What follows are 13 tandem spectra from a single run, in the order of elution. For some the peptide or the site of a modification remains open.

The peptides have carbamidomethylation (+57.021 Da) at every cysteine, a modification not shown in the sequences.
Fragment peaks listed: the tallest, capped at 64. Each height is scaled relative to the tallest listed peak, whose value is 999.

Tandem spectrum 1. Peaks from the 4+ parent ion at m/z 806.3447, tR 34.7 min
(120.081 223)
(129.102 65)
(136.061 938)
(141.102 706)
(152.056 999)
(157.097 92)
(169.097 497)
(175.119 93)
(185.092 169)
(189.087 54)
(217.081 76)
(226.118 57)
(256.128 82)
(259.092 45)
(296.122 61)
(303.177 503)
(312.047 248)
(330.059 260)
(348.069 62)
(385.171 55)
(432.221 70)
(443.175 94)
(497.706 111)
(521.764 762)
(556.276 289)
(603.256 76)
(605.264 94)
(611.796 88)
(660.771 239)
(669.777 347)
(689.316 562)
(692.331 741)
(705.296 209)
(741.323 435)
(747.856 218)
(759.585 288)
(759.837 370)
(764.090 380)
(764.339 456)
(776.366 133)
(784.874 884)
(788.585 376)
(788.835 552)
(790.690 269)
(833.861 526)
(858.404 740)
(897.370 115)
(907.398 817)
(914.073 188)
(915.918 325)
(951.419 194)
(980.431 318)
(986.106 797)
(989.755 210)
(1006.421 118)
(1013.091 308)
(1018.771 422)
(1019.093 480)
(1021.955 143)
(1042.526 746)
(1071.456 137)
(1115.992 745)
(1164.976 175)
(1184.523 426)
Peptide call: APSEEELHGDQTDFGQGSQS[Phospho]PQKQEEQR
How sure: 0.90
Other contenders: -
Fragment annotation: 120.081: imm. F | 141.102: a2 | 157.097: int(PS-CO) | 169.097: b2 | 175.119: y1 | 185.092: int(PS) | 189.087: int(SE-CO) | 217.081: int(SE) | 226.118: int(PQ) | 256.128: b3 | 259.092: int(EE) | 303.177: y2 | 385.171: b4 | 432.221: y3 | 443.175: int(PSEE) | 521.764: y8(2+) | 556.276: y9-H3PO4(2+) | 605.264: y9(2+) | 660.771: y10-NH3(2+) | 689.316: y5 | 692.331: y12-H3PO4(2+) | 705.296: b13(2+) | 741.323: y12(2+) | 784.874: y14-H3PO4(2+) | 788.585: y27(4+) | 788.835: y27(4+) 13C | 833.861: y14(2+) | 858.404: y15-H3PO4(2+) | 907.398: y15(2+) | 915.918: y16-H3PO4(2+) | 989.755: y25(3+) | 1006.421: y17-H2O(2+) | 1018.771: y26(3+) | 1042.526: y8

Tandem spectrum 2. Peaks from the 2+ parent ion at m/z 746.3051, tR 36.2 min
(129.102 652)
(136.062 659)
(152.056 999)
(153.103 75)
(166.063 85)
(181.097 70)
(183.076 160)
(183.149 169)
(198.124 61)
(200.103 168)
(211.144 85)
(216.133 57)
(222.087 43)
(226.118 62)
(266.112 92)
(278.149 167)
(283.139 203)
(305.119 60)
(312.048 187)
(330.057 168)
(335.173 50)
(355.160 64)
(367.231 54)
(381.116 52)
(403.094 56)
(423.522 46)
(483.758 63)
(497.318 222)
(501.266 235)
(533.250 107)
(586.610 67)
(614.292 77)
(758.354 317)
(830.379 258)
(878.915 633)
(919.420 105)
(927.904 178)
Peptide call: KSTS[Phospho]PSNSDTEMK
How sure: 0.15
Other contenders: KSTSPS[Phospho]NSDTEMK [0.15]; KSTSPSNS[Phospho]DTEMK [0.15]; KST[Phospho]SPSNSDTEMK [0.10]; anything else [0.45]
Too few site-determining ions to place the modification firmly.
Fragment annotation (first sequence): 129.102: y1-H2O | 198.124: b2-H2O | 216.133: b2 | 278.149: y2

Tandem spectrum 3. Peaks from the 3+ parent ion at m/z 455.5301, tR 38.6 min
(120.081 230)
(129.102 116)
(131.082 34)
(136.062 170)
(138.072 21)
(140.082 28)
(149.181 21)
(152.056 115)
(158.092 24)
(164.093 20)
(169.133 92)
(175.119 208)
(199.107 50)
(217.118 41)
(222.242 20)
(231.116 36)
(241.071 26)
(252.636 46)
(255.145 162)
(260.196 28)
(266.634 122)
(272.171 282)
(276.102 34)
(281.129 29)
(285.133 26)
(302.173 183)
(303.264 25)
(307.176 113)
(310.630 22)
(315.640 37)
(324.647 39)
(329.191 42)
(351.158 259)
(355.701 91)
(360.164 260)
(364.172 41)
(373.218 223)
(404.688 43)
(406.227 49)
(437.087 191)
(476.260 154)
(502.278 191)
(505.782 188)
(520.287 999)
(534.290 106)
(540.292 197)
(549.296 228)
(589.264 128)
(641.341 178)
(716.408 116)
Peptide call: ASS[Phospho]RS[Phospho]PVFTPR
How sure: 0.50
Other contenders: AS[Phospho]SRS[Phospho]PVFTPR [0.40]; AS[Phospho]S[Phospho]RSPVFTPR [0.10]
Too few site-determining ions to place the modification firmly.
Fragment annotation (first sequence): 120.081: imm. F | 131.082: a2 | 158.092: y1-NH3 | 175.119: y1 | 199.107: int(TP) | 255.145: y2-NH3 | 272.171: y2 | 276.102: b5-H3PO4(2+) | 373.218: y3 | 502.278: y4-H2O | 520.287: y4 | 716.408: y6

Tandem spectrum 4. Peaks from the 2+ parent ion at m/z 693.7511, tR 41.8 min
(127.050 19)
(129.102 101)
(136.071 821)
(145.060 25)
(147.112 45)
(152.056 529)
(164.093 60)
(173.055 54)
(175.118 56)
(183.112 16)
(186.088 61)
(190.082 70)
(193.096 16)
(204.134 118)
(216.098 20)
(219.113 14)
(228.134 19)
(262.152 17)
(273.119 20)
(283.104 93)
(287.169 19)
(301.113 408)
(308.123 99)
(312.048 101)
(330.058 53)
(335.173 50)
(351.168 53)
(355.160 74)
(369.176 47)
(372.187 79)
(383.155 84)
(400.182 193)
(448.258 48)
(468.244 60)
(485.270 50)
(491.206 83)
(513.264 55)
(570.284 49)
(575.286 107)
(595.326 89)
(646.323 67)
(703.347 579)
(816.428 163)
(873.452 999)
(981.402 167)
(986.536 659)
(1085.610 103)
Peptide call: SGYM[Oxidation]S[Phospho]DSDLMGK
How sure: 0.75
Other contenders: SGYM[Oxidation]SDS[Phospho]DLMGK [0.15]
Too few site-determining ions to place the modification firmly.
Fragment annotation (first sequence): 127.050: b2-H2O | 129.102: y1-H2O | 145.060: b2 | 147.112: y1 | 204.134: y2 | 308.123: b3 | 335.173: y3 | 448.258: y4 | 491.206: y9-H3PO4(2+) | 981.402: y9-H3PO4

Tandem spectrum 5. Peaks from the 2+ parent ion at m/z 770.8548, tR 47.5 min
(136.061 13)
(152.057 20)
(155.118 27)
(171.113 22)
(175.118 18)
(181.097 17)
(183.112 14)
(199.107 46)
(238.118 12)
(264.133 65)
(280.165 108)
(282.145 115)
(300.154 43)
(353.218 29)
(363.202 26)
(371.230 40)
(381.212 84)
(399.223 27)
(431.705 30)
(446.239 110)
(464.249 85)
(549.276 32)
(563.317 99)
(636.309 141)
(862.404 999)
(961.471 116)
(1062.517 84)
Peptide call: S[Phospho]LPTTVPESPNYR
How sure: 0.95
Other contenders: -
Fragment annotation: 171.113: int(PT-CO) | 175.118: y1 | 181.097: int(PT-H2O) | 183.112: b2-H3PO4 | 199.107: int(PT) | 280.165: b3-H3PO4 | 282.145: int(PTT-H2O) | 300.154: int(PTT) | 381.212: b4-H3PO4 | 399.223: int(PTTV) | 431.705: y7(2+) | 549.276: y4 | 636.309: y5 | 862.404: y7 | 961.471: y8 | 1062.517: y9

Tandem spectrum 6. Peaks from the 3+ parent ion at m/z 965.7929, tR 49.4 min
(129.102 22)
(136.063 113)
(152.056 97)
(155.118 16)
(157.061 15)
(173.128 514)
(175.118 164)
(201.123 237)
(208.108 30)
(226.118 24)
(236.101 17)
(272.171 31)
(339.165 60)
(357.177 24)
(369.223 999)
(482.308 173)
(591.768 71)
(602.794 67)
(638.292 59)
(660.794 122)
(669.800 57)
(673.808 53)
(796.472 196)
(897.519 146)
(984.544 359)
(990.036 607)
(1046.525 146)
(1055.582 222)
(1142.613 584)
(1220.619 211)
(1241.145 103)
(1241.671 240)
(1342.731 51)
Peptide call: TVSS[Phospho]PPTS[Phospho]PRPGSAATVSASTSNIIPPR
How sure: 0.65
Other contenders: TVS[Phospho]SPPTS[Phospho]PRPGSAATVSASTSNIIPPR [0.25]
Too few site-determining ions to place the modification firmly.
Fragment annotation (first sequence): 173.128: a2 | 175.118: y1 | 201.123: b2 | 272.171: y2 | 357.177: b4-H3PO4 | 369.223: y3 | 482.308: y4 | 796.472: y7 | 897.519: y8 | 984.544: y9 | 990.036: y20(2+) | 1055.582: y10 | 1142.613: y11 | 1241.671: y12 | 1342.731: y13

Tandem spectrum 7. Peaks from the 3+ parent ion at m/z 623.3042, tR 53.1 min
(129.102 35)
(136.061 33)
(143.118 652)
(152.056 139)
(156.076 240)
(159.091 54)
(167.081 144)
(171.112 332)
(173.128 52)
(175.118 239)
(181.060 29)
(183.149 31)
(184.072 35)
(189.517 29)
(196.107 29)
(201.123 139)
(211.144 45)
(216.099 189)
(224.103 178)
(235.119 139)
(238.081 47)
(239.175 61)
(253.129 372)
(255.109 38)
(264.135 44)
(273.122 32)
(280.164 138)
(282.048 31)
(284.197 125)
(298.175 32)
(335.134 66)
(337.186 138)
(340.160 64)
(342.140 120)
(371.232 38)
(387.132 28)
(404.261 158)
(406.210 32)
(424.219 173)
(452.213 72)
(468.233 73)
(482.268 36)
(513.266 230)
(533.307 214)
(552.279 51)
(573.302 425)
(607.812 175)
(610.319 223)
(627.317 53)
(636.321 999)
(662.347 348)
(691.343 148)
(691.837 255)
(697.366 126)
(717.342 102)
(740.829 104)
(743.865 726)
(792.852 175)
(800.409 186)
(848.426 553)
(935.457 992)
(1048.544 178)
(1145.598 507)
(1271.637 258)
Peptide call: GLLSQGS[Phospho]PLSWEETKR
How sure: 0.99
Other contenders: -
Fragment annotation: 143.118: a2 | 159.091: imm. W | 171.112: b2 | 173.128: int(LS-CO) | 175.118: y1 | 183.149: int(PL-CO) | 201.123: int(LS) | 211.144: int(PL) | 216.099: int(SQ) | 255.109: int(SQG-H2O) | 273.122: int(SQG) | 280.164: int(PLS-H2O) | 284.197: b3 | 298.175: int(PLS) | 371.232: b4 | 404.261: y3 | 468.233: y7(2+) | 482.268: b5-NH3 | 533.307: y4 | 573.302: y9(2+) | 607.812: y10-H3PO4(2+) | 636.321: y11-H3PO4(2+) | 662.347: y5 | 740.829: y12-NH3(2+) | 743.865: y13-H3PO4(2+) | 792.852: y13(2+) | 800.409: y14-H3PO4(2+) | 848.426: y6 | 935.457: y7 | 1048.544: y8 | 1145.598: y9 | 1271.637: y11-H3PO4

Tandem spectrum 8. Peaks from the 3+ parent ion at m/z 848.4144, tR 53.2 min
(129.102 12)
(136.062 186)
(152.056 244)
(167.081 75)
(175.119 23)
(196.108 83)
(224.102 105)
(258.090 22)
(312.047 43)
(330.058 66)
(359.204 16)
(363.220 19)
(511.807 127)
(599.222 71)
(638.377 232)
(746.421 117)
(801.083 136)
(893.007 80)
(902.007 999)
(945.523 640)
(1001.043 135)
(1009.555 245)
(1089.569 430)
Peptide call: TS[Phospho]PCQSPTISEGPVPSLPIRPSR
How sure: 0.75
Other contenders: T[Phospho]SPCQSPTISEGPVPSLPIRPSR [0.15]
Too few site-determining ions to place the modification firmly.
Fragment annotation (first sequence): 175.119: y1 | 258.090: int(PC) | 359.204: y3 | 363.220: y6(2+) | 511.807: y9(2+) | 638.377: y12(2+) | 746.421: y14(2+) | 893.007: y17-H2O(2+) | 902.007: y17(2+) | 945.523: y18(2+) | 1001.043: y19-NH3(2+) | 1009.555: y19(2+) | 1089.569: y20(2+)

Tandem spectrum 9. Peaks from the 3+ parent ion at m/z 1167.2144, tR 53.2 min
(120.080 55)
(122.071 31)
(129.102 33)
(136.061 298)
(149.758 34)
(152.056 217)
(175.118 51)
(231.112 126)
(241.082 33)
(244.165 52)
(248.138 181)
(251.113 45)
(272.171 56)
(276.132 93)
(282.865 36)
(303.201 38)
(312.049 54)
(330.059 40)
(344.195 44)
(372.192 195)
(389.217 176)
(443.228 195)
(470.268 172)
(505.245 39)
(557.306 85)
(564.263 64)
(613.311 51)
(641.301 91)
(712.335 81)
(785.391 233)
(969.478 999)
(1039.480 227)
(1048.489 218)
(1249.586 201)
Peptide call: QFIAAQNLGPASGHGTPASS[Phospho]PSSSSLPSPMSPTPR
How sure: 0.15
Other contenders: QFIAAQNLGPASGHGTPASSPSSS[Phospho]SLPSPMSPTPR [0.10]; QFIAAQNLGPASGHGTPASSPSSSS[Phospho]LPSPMSPTPR [0.05]; QFIAAQNLGPASGHGT[Phospho]PASSPSSSSLPSPMSPTPR [0.05]; anything else [0.65]
Too few site-determining ions to place the modification firmly.
Fragment annotation (first sequence): 120.080: imm. F | 175.118: y1 | 248.138: a2 | 272.171: y2 | 276.132: b2 | 372.192: b3-NH3 | 389.217: b3 | 443.228: b4-NH3 | 470.268: y4 | 557.306: y5 | 785.391: y7 | 969.478: y9

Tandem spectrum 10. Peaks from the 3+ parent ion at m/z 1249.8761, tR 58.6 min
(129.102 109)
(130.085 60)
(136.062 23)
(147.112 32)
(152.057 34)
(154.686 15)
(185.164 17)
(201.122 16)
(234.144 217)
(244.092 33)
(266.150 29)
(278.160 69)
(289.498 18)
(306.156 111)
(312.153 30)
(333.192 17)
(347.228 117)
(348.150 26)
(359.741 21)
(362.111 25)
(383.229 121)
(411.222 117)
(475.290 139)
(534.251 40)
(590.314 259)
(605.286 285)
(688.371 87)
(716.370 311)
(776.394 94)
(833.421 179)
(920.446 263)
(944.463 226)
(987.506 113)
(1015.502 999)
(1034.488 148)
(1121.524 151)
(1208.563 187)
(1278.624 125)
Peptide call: [Gln->pyro-Glu]-QSLVPAHPMAPPS[Phospho]PSTTSSNNNSSSSSNSGWDQLSK
How sure: 0.50
Other contenders: [Gln->pyro-Glu]-QSLVPAHPMAPPSPSTTSSNNNS[Phospho]SSSSNSGWDQLSK [0.05]; [Gln->pyro-Glu]-QSLVPAHPMAPPSPSTTSS[Phospho]NNNSSSSSNSGWDQLSK [0.05]; [Gln->pyro-Glu]-QSLVPAHPMAPPSPSTTSSNNNSS[Phospho]SSSNSGWDQLSK [0.05]; anything else [0.35]
Too few site-determining ions to place the modification firmly.
Fragment annotation (first sequence): 129.102: y1-H2O | 130.085: y1-NH3 | 147.112: y1 | 201.122: int(SL) | 234.144: y2 | 244.092: int(DQ) | 266.150: int(APP) | 306.156: int(PAH) | 312.153: b3 | 347.228: y3 | 362.111: int(PPS[Phospho]) | 383.229: a4 | 411.222: b4 | 475.290: y4 | 534.251: int(PAHPM) | 590.314: y5 | 605.286: int(PAHPMA) | 716.370: b7 | 776.394: y6 | 833.421: y7 | 920.446: y8 | 944.463: b9 | 987.506: a10 | 1015.502: b10 | 1034.488: y9 | 1121.524: y10 | 1208.563: y11 | 1278.624: b13-H3PO4

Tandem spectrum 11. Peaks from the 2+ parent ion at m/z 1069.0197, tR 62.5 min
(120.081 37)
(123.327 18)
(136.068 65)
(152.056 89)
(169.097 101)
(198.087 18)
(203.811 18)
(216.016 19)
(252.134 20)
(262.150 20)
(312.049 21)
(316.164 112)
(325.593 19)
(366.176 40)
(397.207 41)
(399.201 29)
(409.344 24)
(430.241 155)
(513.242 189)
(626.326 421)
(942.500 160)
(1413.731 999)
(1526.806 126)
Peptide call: GGT[Phospho]PAFLPSSLSPQSSLPASR
How sure: 0.90
Other contenders: -
Fragment annotation: 120.081: imm. F | 169.097: int(PA) | 198.087: b3-H3PO4 | 262.150: y2 | 316.164: y3-NH3 | 366.176: b5-H3PO4 | 430.241: y4 | 513.242: b6-H3PO4 | 626.326: b7-H3PO4 | 942.500: y9 | 1413.731: y14 | 1526.806: y15

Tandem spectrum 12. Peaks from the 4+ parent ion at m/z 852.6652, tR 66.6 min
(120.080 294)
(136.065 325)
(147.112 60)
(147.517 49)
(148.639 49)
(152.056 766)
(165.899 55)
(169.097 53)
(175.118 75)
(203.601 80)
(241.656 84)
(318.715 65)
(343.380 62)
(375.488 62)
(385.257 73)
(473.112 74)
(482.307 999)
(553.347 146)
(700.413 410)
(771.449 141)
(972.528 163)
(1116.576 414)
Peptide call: GPS[Phospho]PRPPATAYDAPASAFGSSLLGSGGSAFAPPLR
How sure: 0.40
Other contenders: anything else [0.60]
Fragment annotation: 120.080: imm. F | 169.097: int(PA) | 175.118: y1 | 241.656: y4(2+) | 385.257: y3 | 482.307: y4 | 553.347: y5 | 700.413: y6 | 771.449: y7 | 972.528: y10 | 1116.576: y12

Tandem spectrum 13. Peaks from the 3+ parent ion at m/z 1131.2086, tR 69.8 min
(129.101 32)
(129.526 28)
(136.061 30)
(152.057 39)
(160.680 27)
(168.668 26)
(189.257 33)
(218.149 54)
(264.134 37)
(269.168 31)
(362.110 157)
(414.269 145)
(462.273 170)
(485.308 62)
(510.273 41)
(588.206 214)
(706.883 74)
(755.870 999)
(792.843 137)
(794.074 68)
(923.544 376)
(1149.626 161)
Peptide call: IPPMLS[Phospho]PVHVQDSTDLAPPS[Phospho]PEPPMLAPVAK
How sure: 0.45
Other contenders: IPPMLSPVHVQDS[Phospho]TDLAPPS[Phospho]PEPPMLAPVAK [0.10]; anything else [0.45]
Too few site-determining ions to place the modification firmly.
Fragment annotation (first sequence): 129.101: y1-H2O | 218.149: y2 | 362.110: int(PPS[Phospho]) | 414.269: y4 | 462.273: y9(2+) | 485.308: y5 | 510.273: int(PPMLA) | 588.206: int(PPS[Phospho]PE) | 706.883: y14-H3PO4(2+) | 755.870: y14(2+) | 923.544: y9 | 1149.626: y11

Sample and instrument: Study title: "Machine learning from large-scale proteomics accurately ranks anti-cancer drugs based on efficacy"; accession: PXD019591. The sample comes from Homo sapiens. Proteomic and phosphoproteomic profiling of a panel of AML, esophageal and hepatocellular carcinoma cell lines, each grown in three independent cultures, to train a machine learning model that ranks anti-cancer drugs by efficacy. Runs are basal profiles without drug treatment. Sample conditions: material: cancer cell line. The digestion used trypsin. Instrument for these spectra: Q Exactive Plus.